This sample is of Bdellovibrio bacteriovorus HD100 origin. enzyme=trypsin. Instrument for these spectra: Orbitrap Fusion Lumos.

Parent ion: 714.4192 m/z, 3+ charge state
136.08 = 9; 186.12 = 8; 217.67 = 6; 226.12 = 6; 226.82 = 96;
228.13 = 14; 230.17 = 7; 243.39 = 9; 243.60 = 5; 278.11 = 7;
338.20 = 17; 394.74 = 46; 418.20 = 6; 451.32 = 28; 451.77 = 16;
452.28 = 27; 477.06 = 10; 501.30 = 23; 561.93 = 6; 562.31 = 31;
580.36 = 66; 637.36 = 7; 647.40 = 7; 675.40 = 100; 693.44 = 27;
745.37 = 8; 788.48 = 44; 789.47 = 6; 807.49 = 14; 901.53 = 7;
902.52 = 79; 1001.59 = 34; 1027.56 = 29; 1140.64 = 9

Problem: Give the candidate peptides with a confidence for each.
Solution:
1. [TMTpro]-AGELINVIGYNIEK[TMTpro] [99%]

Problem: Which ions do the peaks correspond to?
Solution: y1+ at 451.32 | y2+ at 580.36 | y3+ at 693.44 | y4+ at 807.49 | y6+ at 1027.56 | y7+ at 1140.64 | b3+ at 562.31 | b4+ at 675.40 | b5+ at 788.48 | b6+ at 902.52 | b7+ at 1001.59 | y4-H2O+ at 789.47 | a4+ at 647.40 | int. IN at 228.13 | int. YN at 278.11 | immonium Y at 136.08

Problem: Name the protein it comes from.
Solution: Methionine aminopeptidase (map, Q6MQ36), residues 139 to 152.